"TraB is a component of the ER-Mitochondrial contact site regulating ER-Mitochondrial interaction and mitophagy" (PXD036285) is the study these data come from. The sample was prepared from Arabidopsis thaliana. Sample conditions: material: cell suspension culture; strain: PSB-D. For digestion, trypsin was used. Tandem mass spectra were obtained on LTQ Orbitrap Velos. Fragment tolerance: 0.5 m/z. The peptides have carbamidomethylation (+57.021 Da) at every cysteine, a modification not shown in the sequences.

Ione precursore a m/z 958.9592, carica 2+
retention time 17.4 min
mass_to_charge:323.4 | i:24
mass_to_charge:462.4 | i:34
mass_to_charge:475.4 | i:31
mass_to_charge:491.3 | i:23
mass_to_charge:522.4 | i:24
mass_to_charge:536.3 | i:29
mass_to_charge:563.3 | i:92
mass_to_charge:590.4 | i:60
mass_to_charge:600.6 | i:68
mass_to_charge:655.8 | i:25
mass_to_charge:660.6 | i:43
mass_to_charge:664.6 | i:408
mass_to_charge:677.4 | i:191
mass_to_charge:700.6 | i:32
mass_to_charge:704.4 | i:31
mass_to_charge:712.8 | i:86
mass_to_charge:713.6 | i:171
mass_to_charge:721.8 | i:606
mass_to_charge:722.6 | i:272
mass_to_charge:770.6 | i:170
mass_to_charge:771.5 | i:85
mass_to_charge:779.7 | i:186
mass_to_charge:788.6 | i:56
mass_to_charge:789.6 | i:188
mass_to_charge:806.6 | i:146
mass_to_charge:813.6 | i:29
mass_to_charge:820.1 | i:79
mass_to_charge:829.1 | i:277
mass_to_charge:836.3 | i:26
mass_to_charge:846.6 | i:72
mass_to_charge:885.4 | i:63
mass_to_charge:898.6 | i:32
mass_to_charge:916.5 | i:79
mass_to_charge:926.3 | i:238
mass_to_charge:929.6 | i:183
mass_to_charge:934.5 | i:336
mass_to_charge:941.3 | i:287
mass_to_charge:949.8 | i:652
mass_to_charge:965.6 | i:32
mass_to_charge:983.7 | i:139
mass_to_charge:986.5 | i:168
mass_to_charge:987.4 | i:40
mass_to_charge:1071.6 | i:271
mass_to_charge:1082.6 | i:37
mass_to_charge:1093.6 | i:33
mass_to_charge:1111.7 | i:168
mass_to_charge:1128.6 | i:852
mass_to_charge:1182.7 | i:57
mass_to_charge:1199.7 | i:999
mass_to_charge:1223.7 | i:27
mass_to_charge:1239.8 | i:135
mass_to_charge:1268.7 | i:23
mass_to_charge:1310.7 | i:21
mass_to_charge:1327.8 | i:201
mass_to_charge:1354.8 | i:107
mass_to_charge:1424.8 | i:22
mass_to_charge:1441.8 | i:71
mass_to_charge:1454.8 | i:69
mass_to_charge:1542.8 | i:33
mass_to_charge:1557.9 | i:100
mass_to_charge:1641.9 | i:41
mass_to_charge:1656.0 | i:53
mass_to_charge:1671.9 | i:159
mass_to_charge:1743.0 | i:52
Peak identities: 462.4 is y(4), 475.4 is b(4), 563.3 is y(5), 590.4 is b(5), 600.6 is y(11)++, 660.6 is y(6)-NH3, 664.6 is y(12)++, 677.4 is y(6), 700.6 is b(6)-H2O, 721.8 is y(13)++, 770.6 is y(14)-H2O++, 779.7 is y(14)++, 788.6 is y(7)-H2O, 789.6 is b(7), 806.6 is y(7), 820.1 is y(15)-H2O++, 829.1 is y(15)++, 846.6 is b(8), 916.5 is y(8)-H2O, 934.5 is y(8), 949.8 is prec-H2O++, 965.6 is b(9)-H2O, 983.7 is b(9), 1071.6 is y(9), 1093.6 is b(10)-H2O, 1111.7 is b(10), 1128.6 is y(10), 1182.7 is y(11)-NH3, 1199.7 is y(11), 1223.7 is b(11)-NH3, 1310.7 is y(12)-NH3, 1327.8 is y(12), 1354.8 is b(12), 1424.8 is y(13)-H2O, 1542.8 is b(14), 1557.9 is y(14), 1671.9 is b(15), 1743.0 is b(16)
Proposed peptide: FIVDN(deam)KAGHQENTSEAR 0.98
PTMs: deamidation on N5 | Calculated mass: 1915.9024 Da | Error: +0.7 ppm | Measured neutral mass: 1915.904 Da | Order not fixed by the main ion series: F1-I2